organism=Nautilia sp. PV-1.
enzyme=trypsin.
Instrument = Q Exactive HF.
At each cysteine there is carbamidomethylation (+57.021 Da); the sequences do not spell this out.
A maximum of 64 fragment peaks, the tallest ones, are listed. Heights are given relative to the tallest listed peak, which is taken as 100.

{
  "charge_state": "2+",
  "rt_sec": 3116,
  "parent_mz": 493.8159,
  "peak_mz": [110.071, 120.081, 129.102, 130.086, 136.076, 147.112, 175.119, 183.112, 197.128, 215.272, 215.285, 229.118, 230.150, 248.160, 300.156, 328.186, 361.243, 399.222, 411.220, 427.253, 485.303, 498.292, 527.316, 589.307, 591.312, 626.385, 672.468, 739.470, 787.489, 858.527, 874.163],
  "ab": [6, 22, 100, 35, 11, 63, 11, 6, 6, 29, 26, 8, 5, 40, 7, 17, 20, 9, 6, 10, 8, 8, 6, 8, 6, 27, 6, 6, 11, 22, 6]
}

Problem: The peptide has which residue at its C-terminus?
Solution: Lysine (K).

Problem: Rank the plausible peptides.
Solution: KADIVVITK 99%

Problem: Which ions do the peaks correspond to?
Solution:
- 129.102: y(1)-H2O
- 147.112: y(1)
- 248.160: y(2)
- 130.086: y(1)-NH3
- 626.385: b(6)
- 858.527: y(8)
- 361.243: y(3)
- 328.186: int. DIV
- 787.489: y(7)
- 427.253: int. DIVV
- 399.222: int. ADIV
- 485.303: prec-NH3^2+
- 229.118: int. DI
- 300.156: int. ADI
- 739.470: b(7)
- 527.316: b(5)
- 672.468: y(6)
- 183.112: b(2)-NH3
- 411.220: b(4)-NH3
- 230.150: y(2)-H2O

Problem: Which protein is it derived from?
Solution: Hydrogenase accessory protein HypB (hypB, B9L932, Nautilia profundicola), residues 170 to 178.

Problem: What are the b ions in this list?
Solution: b5, b6 and b7.

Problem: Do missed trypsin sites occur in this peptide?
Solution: Yes, 1; the enzyme did not cut after K1.

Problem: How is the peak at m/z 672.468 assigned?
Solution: m/z 672.468, ion y(6), the last 6 residues (IVVITK), charge 1+.